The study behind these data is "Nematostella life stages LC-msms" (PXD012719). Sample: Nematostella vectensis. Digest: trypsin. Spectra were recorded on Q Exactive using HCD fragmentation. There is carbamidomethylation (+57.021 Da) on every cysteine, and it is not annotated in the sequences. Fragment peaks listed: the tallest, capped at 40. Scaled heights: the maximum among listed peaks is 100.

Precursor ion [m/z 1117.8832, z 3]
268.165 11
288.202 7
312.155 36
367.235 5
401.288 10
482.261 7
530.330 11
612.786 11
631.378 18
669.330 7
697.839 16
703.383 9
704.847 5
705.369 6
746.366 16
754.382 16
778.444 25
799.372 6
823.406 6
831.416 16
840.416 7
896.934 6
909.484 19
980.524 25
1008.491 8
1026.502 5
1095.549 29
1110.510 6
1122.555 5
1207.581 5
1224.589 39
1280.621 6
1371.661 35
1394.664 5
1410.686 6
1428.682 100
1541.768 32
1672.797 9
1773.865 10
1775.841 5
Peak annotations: 288.202 y(2), 401.288 y(3), 530.330 y(4), 631.378 y(5), 778.444 y(6), 909.484 y(7), 980.524 y(8), 1095.549 y(9), 1224.589 y(10), 1371.661 y(11), 1428.682 y(12), 1541.768 y(13), 1672.797 y(14), 1773.865 y(15), 268.165 b(3), 367.235 b(4), 482.261 b(5), 1122.555 b(10), 1280.621 b(12), 1394.664 b(13), 697.839 b(13)²⁺, 754.382 b(14)²⁺, 840.416 b(16)²⁺, 1207.581 y(10)-NH3, 1410.686 y(12)-H2O, 831.416 b(16)-H2O²⁺, 896.934 b(17)-H2O²⁺, 312.155 internal PVD
Top hit: VAPVDPNKDWSANLATMLGFEDAMFTELLR
Conf.: confident, 99%
Mods: none
Calculated monoisotopic mass: 3350.6315 Da
Precursor error: -1.1 ppm
Protein's organism: Nematostella vectensis
Neutral mass: 3350.628 Da
Order not shown by the fragments: V1-P3, P6-W10, S11-A12, L29-R30